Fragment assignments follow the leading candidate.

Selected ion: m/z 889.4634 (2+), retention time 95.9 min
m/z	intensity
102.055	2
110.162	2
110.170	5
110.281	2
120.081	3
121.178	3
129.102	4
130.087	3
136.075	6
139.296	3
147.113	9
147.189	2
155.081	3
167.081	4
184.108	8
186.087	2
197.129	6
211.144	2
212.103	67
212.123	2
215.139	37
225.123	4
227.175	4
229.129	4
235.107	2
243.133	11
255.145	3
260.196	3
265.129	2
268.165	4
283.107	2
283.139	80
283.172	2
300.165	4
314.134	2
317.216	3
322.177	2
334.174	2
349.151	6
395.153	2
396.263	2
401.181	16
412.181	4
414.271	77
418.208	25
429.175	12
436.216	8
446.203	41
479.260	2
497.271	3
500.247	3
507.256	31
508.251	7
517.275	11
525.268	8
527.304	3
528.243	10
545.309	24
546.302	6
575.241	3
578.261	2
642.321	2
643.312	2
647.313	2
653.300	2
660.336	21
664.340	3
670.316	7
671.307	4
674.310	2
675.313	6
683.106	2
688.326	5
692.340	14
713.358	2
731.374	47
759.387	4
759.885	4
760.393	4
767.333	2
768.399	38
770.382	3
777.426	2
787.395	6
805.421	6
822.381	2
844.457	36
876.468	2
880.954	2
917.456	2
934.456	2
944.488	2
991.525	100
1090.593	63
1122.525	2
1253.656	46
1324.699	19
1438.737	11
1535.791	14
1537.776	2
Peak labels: 147.11 = y1 | 260.20 = y2 | 317.22 = y3 | 414.27 = y4 | 545.31 = y5 | 660.34 = y6 | 731.37 = y7 | 844.46 = y8 | 991.53 = y9 | 1090.59 = y10 | 1253.66 = y11 | 1324.70 = y12 | 1438.74 = y13 | 1535.79 = y14 | 768.40 = y14(2+) | 243.13 = b2 | 525.27 = b5 | 688.33 = b6 | 787.40 = b7 | 934.46 = b8 | 129.10 = y1-H2O | 130.09 = y1-NH3 | 642.32 = y6-H2O | 643.31 = y6-NH3 | 713.36 = y7-H2O | 759.39 = y14-H2O(2+) | 759.89 = y14-NH3(2+) | 225.12 = b2-H2O | 322.18 = b3-H2O | 436.22 = b4-H2O | 507.26 = b5-H2O | 670.32 = b6-H2O | 671.31 = b6-NH3 | 102.06 = a1 | 215.14 = a2 | 497.27 = a5 | 880.95 = prec-NH3(2+) | 155.08 = internal-PG | 184.11 = internal-PN-CO | 186.09 = internal-NA | 211.14 = internal-LP | 212.10 = internal-PN | 235.11 = internal-AY | 268.17 = internal-PGL | 283.14 = internal-PNA | 334.17 = internal-AYV | 349.15 = internal-NAY | 446.20 = internal-PNAY | 692.34 = internal-PNAYVF | 120.08 = imm(F) | 136.08 = imm(Y)
Assignment: ELPNAYVFIADMPGLK [confident, 99%]
Modified residues: none; Molecular formula: C83H128N18O23S; Theoretical neutral mass: 1776.9120 Da; Matched intensity: 81%; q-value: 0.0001; Neutral mass: 1776.912 Da; Order not shown by the fragments: E1-L2

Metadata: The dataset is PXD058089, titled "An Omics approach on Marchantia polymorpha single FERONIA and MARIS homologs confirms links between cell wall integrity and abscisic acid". This one is from Marchantia polymorpha. Sample details: run type: fraction series; material: thallus with rhizoids; pooled conditions: Tak-1, Tak-2, Mpfer-1, Mpmri-1; extract: strong cation exchange fractionation; fraction: SCX fraction 7. The digestion used trypsin. Peptides were fragmented with HCD and the spectra were recorded on Q Exactive Plus.